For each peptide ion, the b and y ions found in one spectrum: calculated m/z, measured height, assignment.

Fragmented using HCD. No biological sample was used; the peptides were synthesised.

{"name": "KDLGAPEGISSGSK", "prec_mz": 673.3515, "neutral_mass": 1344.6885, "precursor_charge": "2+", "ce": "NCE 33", "x": [861.431, 989.490, 485.272, 465.230, 244.129, 1102.574, 1217.601, 635.336, 932.468, 357.213, 378.198, 291.166, 147.113, 234.145, 881.473, 431.219, 764.378, 414.235, 1199.590, 578.314, 711.367, 768.389, 968.505, 1112.558, 1055.537, 600.299, 466.738, 582.325, 484.756, 384.698, 556.783], "int": [100, 30, 29, 26, 21, 20, 19, 16, 12, 12, 11, 6, 6, 5, 5, 5, 4, 4, 4, 3, 3, 2, 2, 2, 1, 1, 1, 1, 1, 1, 1], "label": ["y9", "y11", "b5", "y5", "b2", "y12", "y13", "y7", "y10", "b3", "y4", "y3", "y1", "y2", "b9", "y9^2", "y8", "b4", "b13", "y6", "b7", "b8", "b10", "b12", "b11", "b13^2", "y10^2", "b6", "b10^2", "b8^2", "b12^2"]}

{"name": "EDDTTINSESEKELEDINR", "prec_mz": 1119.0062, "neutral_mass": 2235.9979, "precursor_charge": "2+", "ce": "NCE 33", "x": [402.246, 1562.729, 1232.612, 759.400, 888.442, 1016.537, 1448.686, 517.273, 939.458, 996.971, 781.868, 888.934, 838.410, 646.315, 1361.654, 1145.580, 562.199, 175.119, 289.162, 461.151, 360.104, 1054.485, 1675.813, 675.283, 675.289, 724.847, 1478.613, 245.077, 789.326, 876.358, 1776.861], "int": [100, 91, 80, 78, 67, 62, 62, 60, 57, 56, 56, 50, 47, 47, 43, 32, 32, 27, 27, 19, 19, 18, 16, 15, 15, 13, 10, 4, 4, 3, 3], "label": ["y3", "y13", "y10", "y6", "y7", "y8", "y12", "y4", "y16^2", "y17^2", "y13^2", "y15^2", "y14^2", "y5", "y11", "y9", "b5", "y1", "y2", "b4", "b3", "y18^2", "y14", "b6", "b12^2", "y12^2", "b13", "b2", "b7", "b8", "y15"]}

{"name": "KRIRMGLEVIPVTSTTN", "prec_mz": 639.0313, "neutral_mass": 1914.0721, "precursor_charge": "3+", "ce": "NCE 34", "x": [133.061, 598.868, 696.929, 234.108, 647.395, 542.326, 492.792, 747.453, 790.969, 931.509], "int": [100, 100, 58, 36, 18, 15, 12, 11, 10, 7], "label": ["y1", "b10^2", "b12^2", "y2", "b11^2", "b9^2", "b8^2", "b13^2", "b14^2", "y9"]}

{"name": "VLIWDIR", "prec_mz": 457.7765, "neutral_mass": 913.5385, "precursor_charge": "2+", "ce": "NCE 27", "x": [702.393, 589.309, 213.160, 288.203, 815.477, 351.700, 403.230, 326.244, 175.119, 408.242, 512.323, 295.158, 627.350], "int": [100, 60, 51, 42, 17, 14, 13, 4, 4, 1, 1, 1, 1], "label": ["y5", "y4", "b2", "y2", "y6", "y5^2", "y3", "b3", "y1", "y6^2", "b4", "y4^2", "b5"]}